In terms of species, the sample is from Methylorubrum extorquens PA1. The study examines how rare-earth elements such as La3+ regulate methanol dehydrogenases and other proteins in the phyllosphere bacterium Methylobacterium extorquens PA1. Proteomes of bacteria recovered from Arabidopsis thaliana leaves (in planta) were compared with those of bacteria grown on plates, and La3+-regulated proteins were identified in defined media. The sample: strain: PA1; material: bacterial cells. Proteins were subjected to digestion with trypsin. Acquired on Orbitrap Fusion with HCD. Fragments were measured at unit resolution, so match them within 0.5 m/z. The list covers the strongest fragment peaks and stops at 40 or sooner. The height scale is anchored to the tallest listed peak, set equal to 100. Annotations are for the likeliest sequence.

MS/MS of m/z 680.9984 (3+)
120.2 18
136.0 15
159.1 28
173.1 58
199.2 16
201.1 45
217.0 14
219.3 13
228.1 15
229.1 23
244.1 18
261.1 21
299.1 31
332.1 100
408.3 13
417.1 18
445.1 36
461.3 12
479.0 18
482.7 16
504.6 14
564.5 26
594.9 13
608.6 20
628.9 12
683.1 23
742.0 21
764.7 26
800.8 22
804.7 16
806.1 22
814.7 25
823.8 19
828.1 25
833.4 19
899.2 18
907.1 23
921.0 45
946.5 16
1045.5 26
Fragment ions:
y7	899.2
y9^2 +LD	564.5
y10^2 +E	628.9
y12^2 +LI	742.0
y14^2 +GD	828.1
y15^2 +W	921.0
b2 +TV	201.1
y2-18	228.1
y2-17	229.1
a2	173.1
imm Y	136.0
imm W	159.1
Putative peptide: TVWGDLIELDYHSEHAR, highly likely
Modifications: none; Chemical formula: C91H133N25O29; Theoretical neutral mass: 2039.9701 Da; Mass error: +1.6 ppm; Matched intensity: 34%; Source protein: Alpha-1,4-glucan:maltose-1-phosphate maltosyltransferase (glgE, A0A1S1P9N9); Residues: 162-178; Taxon: Methylorubrum extorquens; Stretches of unproven order: T1-V2, G4-D5, L9-D10, Y11-R17